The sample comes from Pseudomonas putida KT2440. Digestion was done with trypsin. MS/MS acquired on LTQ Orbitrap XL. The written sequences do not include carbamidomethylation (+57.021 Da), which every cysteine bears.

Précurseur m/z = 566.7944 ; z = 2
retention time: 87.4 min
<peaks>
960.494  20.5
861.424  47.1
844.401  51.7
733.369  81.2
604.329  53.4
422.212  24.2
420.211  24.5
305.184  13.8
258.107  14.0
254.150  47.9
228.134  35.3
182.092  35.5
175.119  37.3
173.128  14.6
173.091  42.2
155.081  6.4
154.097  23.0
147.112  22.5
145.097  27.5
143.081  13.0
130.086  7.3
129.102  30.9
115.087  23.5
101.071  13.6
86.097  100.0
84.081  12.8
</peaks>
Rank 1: ATVQEAIDSAK
Confidence: firm, 99%
Mods: none; Chemical formula: C47H81N13O19; Calculated mass: 1131.5772 Da; Explained intensity: 82%; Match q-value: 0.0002; Source protein: methylmalonate-semialdehyde dehydrogenase (CoA acylating) (mmsA-I, Q88Q97); Protein positions: 40-50
Peak assignments:
- 86.097: imm(L/I)
- 733.369: y7
- 604.329: y6
- 844.401: y8-NH3
- 254.150: b3-H2O
- 861.424: y8
- 173.091: b2
- 228.134: internal VQ
- 129.102: y1-H2O
- 145.097: a2
- 420.211: y4
- 422.212: y8-H2O++
- 147.112: y1
- 960.494: y9
- 258.107: internal QE
- 305.184: y3
- 101.071: imm(Q)
- 84.081: imm(K-NH3)
- 130.086: y1-NH3
- 155.081: b2-H2O